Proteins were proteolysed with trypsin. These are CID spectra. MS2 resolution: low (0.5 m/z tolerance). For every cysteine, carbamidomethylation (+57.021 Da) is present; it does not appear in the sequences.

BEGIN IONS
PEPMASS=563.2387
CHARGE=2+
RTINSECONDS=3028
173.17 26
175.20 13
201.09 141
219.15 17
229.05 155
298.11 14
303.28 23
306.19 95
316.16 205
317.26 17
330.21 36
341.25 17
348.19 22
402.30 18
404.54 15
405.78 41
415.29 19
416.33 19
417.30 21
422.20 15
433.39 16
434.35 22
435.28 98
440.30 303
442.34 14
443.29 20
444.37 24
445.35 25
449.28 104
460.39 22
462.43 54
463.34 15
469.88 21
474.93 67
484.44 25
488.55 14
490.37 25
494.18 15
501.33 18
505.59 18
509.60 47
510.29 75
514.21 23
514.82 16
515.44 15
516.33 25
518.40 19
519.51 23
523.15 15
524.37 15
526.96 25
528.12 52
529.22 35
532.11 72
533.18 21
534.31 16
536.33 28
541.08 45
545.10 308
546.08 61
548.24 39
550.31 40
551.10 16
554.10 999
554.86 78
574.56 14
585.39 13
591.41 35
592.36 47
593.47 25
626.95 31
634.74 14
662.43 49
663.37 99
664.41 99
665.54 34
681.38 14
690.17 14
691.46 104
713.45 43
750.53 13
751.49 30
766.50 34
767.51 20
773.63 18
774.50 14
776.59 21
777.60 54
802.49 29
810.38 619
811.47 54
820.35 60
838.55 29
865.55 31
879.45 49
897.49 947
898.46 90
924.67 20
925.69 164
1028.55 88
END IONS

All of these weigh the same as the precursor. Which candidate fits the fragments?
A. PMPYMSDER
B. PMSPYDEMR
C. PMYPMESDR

It is B, PMSPYDEMR.

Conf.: high, 99%
Fragment annotation: a2 (201.09) | b2 (229.05) | y2 (306.19) | b3 (316.16) | y3-H2O (417.30) | y3 (435.28) | y7-H2O++ (440.30) | y7++ (449.28) | a5 (548.24) | y4 (550.31) | prec-H2O++ (554.10) | a6 (663.37) | b6 (691.46) | y5 (713.45) | y6 (810.38) | y6 isotope (811.47) | b7 (820.35) | y7-H2O (879.45) | y7 (897.49) | y7 isotope (898.46) | y8 (1028.55)